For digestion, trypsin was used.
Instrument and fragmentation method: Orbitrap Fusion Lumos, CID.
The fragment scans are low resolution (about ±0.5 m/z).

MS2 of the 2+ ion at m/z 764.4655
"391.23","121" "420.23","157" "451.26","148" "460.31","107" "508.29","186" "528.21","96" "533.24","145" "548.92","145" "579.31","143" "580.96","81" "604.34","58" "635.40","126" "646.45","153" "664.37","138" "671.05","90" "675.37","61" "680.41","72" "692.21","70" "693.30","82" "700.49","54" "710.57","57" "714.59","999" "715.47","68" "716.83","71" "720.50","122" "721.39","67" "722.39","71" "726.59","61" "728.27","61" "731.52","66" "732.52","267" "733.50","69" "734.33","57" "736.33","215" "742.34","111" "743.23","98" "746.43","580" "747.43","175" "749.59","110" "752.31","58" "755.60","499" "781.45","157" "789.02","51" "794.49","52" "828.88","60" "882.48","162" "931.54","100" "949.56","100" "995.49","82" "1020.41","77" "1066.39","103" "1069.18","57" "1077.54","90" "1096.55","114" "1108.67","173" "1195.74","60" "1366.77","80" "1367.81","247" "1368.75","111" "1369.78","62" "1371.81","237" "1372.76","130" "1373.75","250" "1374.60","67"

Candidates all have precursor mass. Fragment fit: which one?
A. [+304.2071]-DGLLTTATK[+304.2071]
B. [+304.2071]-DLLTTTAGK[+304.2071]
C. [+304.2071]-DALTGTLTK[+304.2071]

The answer is B. b and y ion matches: 4 for A, 16 for B and 5 for C.

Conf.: confident, 99%
Annotated peaks: {"391.23": "y5++", "420.23": "b1", "451.26": "y1", "508.29": "y2", "533.24": "b2", "579.31": "y3", "646.45": "b3", "680.41": "y4", "747.43": "b4", "755.60": "p-H2O++", "781.45": "y5", "882.48": "y6", "931.54": "b6-H2O", "949.56": "b6", "995.49": "y7", "1077.54": "b8", "1108.67": "y8"}